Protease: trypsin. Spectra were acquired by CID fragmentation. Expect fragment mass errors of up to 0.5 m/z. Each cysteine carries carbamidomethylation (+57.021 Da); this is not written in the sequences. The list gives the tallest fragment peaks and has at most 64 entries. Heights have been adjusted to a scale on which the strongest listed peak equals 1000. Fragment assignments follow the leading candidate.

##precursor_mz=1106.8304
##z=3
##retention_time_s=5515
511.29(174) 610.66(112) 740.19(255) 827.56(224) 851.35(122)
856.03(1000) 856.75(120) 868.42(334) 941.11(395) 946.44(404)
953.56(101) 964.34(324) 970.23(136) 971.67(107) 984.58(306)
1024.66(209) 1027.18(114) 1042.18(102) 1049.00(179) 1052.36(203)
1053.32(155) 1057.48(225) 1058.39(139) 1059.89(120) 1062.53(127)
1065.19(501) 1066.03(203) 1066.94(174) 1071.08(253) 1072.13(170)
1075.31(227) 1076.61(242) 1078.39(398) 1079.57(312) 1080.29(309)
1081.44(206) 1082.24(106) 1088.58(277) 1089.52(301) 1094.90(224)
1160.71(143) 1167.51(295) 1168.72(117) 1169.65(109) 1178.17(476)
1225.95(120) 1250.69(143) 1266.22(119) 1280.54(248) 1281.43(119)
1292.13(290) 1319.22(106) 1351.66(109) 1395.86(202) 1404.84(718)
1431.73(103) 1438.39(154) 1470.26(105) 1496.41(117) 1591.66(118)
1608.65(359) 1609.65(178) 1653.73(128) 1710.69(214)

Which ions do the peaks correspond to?
740.19 (y5); 868.42 (y6); 1052.36 (y8); 1167.51 (y9); 1280.54 (y10); 1653.73 (y13); 827.56 (y13^2); 1710.69 (y14); 856.03 (y14^2); 941.11 (y16^2); 984.58 (y17^2); 1178.17 (y21^2); 1292.13 (y23^2); 1404.84 (y25^2); 964.34 (b8); 1078.39 (b9); 1438.39 (b13); 1608.65 (b15); 1076.61 (b20^2); 1225.95 (b23^2); 1431.73 (b26-18^2); 851.35 (b7 or y6-17); 946.44 (b18-18^2 or b8-18); 1053.32 (y8 M+1); 1079.57 (b9 M+1); 1281.43 (y10 M+1); 1609.65 (b15 M+1)

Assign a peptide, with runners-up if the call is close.
M[+15.9949]SFEPQDLNGDTSGLGPFELDALQDWEYK, secure, 99%

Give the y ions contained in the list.
y5, y6, y8, y9, y10, y13, y14, y16, y17, y21, y23 and y25.

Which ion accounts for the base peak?
What appears at m/z 856.03 is y14^2, namely the last 14 residues (GPFELDALQDWEYK), charge 2+.

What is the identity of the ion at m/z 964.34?
The signal at m/z 964.34 is annotated b8: the first 8 residues (MSFEPQDL), charge 1+.

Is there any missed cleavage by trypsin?
Count: 0.